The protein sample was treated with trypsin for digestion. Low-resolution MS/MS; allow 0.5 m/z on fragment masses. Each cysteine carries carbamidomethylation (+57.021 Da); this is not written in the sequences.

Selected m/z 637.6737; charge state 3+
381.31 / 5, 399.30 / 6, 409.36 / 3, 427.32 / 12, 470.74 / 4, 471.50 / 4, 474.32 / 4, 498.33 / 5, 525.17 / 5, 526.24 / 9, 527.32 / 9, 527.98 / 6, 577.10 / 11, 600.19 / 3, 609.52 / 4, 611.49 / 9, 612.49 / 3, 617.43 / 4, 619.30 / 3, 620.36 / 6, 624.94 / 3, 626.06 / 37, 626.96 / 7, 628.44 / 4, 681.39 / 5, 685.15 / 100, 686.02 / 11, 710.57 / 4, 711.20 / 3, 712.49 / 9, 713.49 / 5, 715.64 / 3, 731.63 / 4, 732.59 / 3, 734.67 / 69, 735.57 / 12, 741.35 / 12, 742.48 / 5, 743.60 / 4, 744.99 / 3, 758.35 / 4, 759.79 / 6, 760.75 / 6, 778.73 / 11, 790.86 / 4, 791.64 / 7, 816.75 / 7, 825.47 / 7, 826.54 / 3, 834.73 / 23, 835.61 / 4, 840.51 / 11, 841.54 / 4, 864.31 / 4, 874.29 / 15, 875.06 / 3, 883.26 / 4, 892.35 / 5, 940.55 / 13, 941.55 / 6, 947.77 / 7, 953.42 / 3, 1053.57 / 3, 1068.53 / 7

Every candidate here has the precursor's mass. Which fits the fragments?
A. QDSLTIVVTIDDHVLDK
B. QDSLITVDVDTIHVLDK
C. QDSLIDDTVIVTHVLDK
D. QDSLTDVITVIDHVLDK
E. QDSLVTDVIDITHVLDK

E: QDSLVTDVIDITHVLDK. Totals of matched b and y ions: 11 for A, 11 for B, 10 for C, 11 for D and 16 for E.

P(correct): 99%
Ion assignments:
mz,ion
427.32,b4-NH3
474.32,y4
526.24,b5-NH3
577.10,y10^2
611.49,y5
612.49,y5 M+1
685.15,y12^2
712.49,y6
713.49,y6 M+1
734.67,y13^2
741.35,b7-H2O
742.48,b7-H2O M+1
834.73,y15^2
840.51,b8-H2O
841.54,b8-H2O M+1
874.29,b16-H2O^2
940.55,y8
941.55,y8 M+1
1053.57,y9